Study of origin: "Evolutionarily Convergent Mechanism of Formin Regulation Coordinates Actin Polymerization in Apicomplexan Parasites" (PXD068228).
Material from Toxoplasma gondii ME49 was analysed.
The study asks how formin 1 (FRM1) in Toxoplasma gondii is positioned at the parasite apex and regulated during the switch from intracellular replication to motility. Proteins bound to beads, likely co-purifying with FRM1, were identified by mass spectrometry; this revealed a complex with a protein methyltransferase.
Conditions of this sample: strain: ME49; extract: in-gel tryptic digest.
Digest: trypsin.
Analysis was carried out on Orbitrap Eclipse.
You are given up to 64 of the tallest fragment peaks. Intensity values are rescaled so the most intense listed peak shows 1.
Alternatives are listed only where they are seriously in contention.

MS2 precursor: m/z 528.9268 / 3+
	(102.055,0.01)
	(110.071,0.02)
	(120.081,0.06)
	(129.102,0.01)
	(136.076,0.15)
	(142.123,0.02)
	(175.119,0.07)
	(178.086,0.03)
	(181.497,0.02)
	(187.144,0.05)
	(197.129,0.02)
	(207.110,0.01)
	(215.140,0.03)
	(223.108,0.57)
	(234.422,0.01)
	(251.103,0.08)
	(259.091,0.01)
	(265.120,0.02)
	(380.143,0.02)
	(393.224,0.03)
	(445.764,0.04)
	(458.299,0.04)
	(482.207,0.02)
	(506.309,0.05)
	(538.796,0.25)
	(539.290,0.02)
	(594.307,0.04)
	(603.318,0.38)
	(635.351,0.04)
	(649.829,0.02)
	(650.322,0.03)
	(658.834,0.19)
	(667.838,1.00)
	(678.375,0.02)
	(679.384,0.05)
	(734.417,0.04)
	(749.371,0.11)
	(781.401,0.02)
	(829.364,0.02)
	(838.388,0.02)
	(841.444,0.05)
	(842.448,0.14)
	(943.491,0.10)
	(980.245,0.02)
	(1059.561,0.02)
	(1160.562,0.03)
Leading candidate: SYEEGERVEIAFR
ID confidence: 0.99
Not ruled out: none close
Elemental formula: C69H105N19O24; Bonds covered: 10 of 12; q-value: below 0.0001; Source protein: Kelch motif protein (TGME49_319340, A0A125YGF7); Taxon: Toxoplasma gondii; Measured neutral mass: 1583.759 Da; Order taken from the database: G5-E6, A11-F12
Assignments:
- y1, 175.119
- y3, 393.224
- y4, 506.309
- y5, 635.351
- y6, 734.417
- y7(2+), 445.764
- y9(2+), 538.796
- y10(2+), 603.318
- y11(2+), 667.838
- y12(2+), 749.371
- b2, 251.103
- b3, 380.143
- y9-NH3, 1059.561
- y10-H2O(2+), 594.307
- y11-H2O(2+), 658.834
- a2, 223.108
- EE internal, 259.091
- imm. E, 102.055
- imm. F, 120.081
- imm. Y, 136.076